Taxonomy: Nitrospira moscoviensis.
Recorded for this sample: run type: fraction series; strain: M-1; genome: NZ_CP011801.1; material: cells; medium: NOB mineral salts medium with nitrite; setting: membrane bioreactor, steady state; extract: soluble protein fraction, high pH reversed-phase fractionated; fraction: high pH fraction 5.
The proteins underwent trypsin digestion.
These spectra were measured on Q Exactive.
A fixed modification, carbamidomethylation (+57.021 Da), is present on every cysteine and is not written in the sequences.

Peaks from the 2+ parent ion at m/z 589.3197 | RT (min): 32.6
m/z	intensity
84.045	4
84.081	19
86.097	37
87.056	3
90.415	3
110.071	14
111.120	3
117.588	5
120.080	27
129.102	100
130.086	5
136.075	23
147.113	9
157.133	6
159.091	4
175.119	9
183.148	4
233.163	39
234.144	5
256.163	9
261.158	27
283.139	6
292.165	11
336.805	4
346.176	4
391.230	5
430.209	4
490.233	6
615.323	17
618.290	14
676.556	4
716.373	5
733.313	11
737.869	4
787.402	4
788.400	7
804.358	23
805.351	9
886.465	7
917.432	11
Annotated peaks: y1 +K 147.11, y5 615.32, y6 +T 716.37, y7 +A 787.40, y8 +V 886.47, b2 +YK 292.17, b3 +V 391.23, y1-H2O 129.10, y1-NH3 130.09, y3-NH3 430.21, imm K-NH3 84.08, imm N 87.06, imm Y 136.08, imm W 159.09
Likeliest peptide: YKVATPANWK
Conf.: confident, 99%
Also possible: none
Calculated mass: 1176.6291 Da
Explained intensity: 42%
Cleavages seen: 5 of 9
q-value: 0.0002
Precursor neutral mass: 1176.625 Da
Residues whose order the peaks leave open: Y1-K2, P6-W9